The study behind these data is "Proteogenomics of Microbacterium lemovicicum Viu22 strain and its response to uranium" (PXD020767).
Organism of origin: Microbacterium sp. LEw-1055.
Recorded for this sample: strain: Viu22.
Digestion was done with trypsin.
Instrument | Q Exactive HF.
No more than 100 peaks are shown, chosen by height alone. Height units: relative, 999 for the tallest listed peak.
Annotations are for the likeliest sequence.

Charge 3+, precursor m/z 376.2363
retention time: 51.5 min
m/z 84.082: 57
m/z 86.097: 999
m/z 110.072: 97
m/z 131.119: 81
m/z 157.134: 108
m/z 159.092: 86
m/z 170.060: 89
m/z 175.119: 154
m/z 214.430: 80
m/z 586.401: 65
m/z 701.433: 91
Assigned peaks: y1 = 175.119, y5 = 586.401, y6 = 701.433, K-NH3 immonium = 84.082, L/I immonium = 86.097
Sequence: LQAIDAVLKR - 90%
Formula: C50H91N15O14 | Calculated mass: 1125.6870 Da | Intensity explained: 72% | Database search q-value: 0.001